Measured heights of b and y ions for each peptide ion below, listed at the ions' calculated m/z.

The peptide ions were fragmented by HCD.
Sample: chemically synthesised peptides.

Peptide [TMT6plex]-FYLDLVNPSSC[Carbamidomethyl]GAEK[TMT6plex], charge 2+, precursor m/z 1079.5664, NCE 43
376.276 ... 0.26 y1
377.239 ... 0.50 b1
505.318 ... 0.11 y2
540.302 ... 0.33 b2
576.355 ... 0.06 y3
633.377 ... 0.13 y4
653.386 ... 0.13 b3
768.413 ... 1.00 b4
793.408 ... 0.06 y5
880.440 ... 0.09 y6
881.497 ... 0.21 b5
967.472 ... 0.05 y7
980.565 ... 0.07 b6
1064.524 ... 0.16 y8
1094.608 ... 0.05 b7
1178.567 ... 0.04 y9

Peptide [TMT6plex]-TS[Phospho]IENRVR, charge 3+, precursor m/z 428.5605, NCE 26
175.119 ... 0.14 y1
215.648 ... 0.02 y3++
272.669 ... 1.00 y4++
274.187 ... 0.04 y2
331.218 ... 0.01 b1
337.191 ... 0.08 y5++
393.733 ... 0.42 y6++
498.216 ... 0.03 b2
505.747 ... 0.03 b6++
555.281 ... 0.02 b7++
740.343 ... 0.03 b4

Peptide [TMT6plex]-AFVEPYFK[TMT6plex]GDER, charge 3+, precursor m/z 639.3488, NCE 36
175.119 ... 0.21 y1
301.207 ... 0.14 b1
304.162 ... 1.00 y2
448.276 ... 0.21 b2
476.210 ... 0.02 y4
490.772 ... 0.01 y6++
547.344 ... 0.18 b3
620.830 ... 0.35 y8++
676.387 ... 0.37 b4
685.351 ... 0.02 y9++
720.918 ... 0.07 b8++
734.885 ... 0.04 y10++
749.429 ... 0.03 b9++
773.440 ... 0.01 b5
806.942 ... 0.93 b10++
808.420 ... 0.11 y11++
871.464 ... 0.12 b11++
936.503 ... 0.04 b6
980.536 ... 0.02 y6
1083.571 ... 0.06 b7
1240.652 ... 0.08 y8
1369.695 ... 0.03 y9
1468.763 ... 0.01 y10

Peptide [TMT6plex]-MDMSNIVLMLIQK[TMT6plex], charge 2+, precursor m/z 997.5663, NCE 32
361.211 ... 0.17 b1
376.276 ... 1.00 y1
476.238 ... 0.50 b2
504.334 ... 0.51 y2
607.278 ... 0.11 b3
617.418 ... 0.29 y3
694.310 ... 0.10 b4
730.502 ... 0.20 y4
808.353 ... 0.31 b5
861.543 ... 0.21 y5
921.437 ... 0.35 b6
974.627 ... 0.25 y6
1020.506 ... 0.25 b7
1073.695 ... 0.14 y7
1133.590 ... 0.22 b8
1186.779 ... 0.05 y8
1264.630 ... 0.11 b9
1377.714 ... 0.07 b10
1387.854 ... 0.04 y10
1490.798 ... 0.05 b11
1518.895 ... 0.14 y11
1633.922 ... 0.04 y12

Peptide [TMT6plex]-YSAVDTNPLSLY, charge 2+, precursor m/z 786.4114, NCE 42
182.081 ... 0.06 y1
295.165 ... 0.03 y2
393.234 ... 0.15 b1
480.266 ... 0.18 b2
551.303 ... 0.62 b3
650.371 ... 0.51 b4
765.398 ... 1.00 b5
866.446 ... 0.40 b6
980.489 ... 0.92 b7
1077.541 ... 0.02 b8

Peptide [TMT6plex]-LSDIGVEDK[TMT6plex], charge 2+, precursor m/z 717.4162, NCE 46
343.254 ... 0.31 b1
376.276 ... 0.53 y1
430.286 ... 0.16 b2
491.303 ... 0.12 y2
545.313 ... 1.00 b3
620.345 ... 0.09 y3
658.397 ... 0.09 b4
715.419 ... 0.20 b5
719.414 ... 0.03 y4
776.435 ... 0.07 y5
814.487 ... 0.03 b6
889.519 ... 0.04 y6
943.530 ... 0.02 b7
1058.557 ... 0.02 b8
1091.578 ... 0.01 y8

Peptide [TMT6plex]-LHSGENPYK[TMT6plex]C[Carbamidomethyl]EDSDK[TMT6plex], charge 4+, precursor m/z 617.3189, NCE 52
240.660 ... 0.55 b2++
284.176 ... 0.23 b3++
312.687 ... 0.25 b4++
343.254 ... 1.00 b1
376.276 ... 0.43 y1
377.208 ... 0.09 b5++
434.230 ... 0.05 b6++
480.313 ... 0.34 b2
491.303 ... 0.07 y2
567.345 ... 0.07 b3
578.335 ... 0.13 y3
624.367 ... 0.06 b4
670.350 ... 0.02 y7++
693.362 ... 0.05 y4
753.409 ... 0.04 b5
822.404 ... 0.03 y5
867.452 ... 0.03 b6
982.435 ... 0.02 y6

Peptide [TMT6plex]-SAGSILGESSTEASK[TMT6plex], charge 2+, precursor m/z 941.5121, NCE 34
317.202 ... 0.60 b1
376.276 ... 0.63 y1
388.239 ... 0.49 b2
445.261 ... 0.32 b3
463.308 ... 0.61 y2
532.293 ... 0.91 b4
534.345 ... 0.74 y3
645.377 ... 1.00 b5
663.387 ... 0.24 y4
758.461 ... 0.75 b6
764.435 ... 0.18 y5
815.482 ... 0.22 b7
851.467 ... 0.23 y6
938.499 ... 0.50 y7
944.525 ... 0.41 b8
1031.557 ... 0.13 b9
1067.542 ... 0.15 y8
1118.589 ... 0.08 b10
1124.563 ... 0.69 y9
1219.637 ... 0.08 b11
1237.647 ... 0.44 y10
1348.679 ... 0.16 b12
1350.731 ... 0.10 y11
1419.716 ... 0.08 b13
1437.763 ... 0.05 y12
1494.785 ... 0.10 y13
1506.749 ... 0.04 b14
1565.822 ... 0.06 y14

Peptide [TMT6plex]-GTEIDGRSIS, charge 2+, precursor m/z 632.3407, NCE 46
106.050 ... 0.01 y1
219.134 ... 0.05 y2
287.192 ... 0.15 b1
388.239 ... 0.21 b2
462.267 ... 0.03 y4
479.761 ... 0.11 b7++
517.282 ... 1.00 b3
519.289 ... 0.74 y5
523.277 ... 0.03 b8++
630.366 ... 0.22 b4
634.315 ... 0.04 y6
745.393 ... 0.61 b5
747.400 ... 0.06 y7
802.414 ... 0.15 b6
876.442 ... 0.03 y8
958.516 ... 0.02 b7

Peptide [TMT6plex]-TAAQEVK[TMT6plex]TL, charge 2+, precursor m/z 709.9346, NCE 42
331.218 ... 0.81 b1
402.255 ... 0.80 b2
473.292 ... 0.63 b3
590.407 ... 0.55 y3
593.863 ... 0.28 b7++
601.351 ... 0.56 b4
644.387 ... 0.09 b8++
689.476 ... 0.32 y4
730.393 ... 1.00 b5
818.518 ... 0.17 y5
829.462 ... 0.41 b6
946.577 ... 0.12 y6
1017.614 ... 0.14 y7
1088.651 ... 0.15 y8

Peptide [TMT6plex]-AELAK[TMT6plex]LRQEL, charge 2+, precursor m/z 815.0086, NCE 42
132.102 ... 0.04 y1
301.207 ... 0.58 b1
389.203 ... 0.02 y3
430.250 ... 1.00 b2
486.318 ... 0.16 b5++
542.860 ... 0.09 b6++
543.334 ... 0.38 b3
543.845 ... 0.07 y7++
545.304 ... 0.17 y4
600.387 ... 0.22 y8++
614.371 ... 0.33 b4
620.911 ... 0.20 b7++
658.388 ... 0.14 y5
684.940 ... 0.03 b8++
749.461 ... 0.09 b9++
971.629 ... 0.07 b5
1015.646 ... 0.07 y6
1084.713 ... 0.05 b6
1086.683 ... 0.20 y7
1199.767 ... 0.18 y8
1328.810 ... 0.11 y9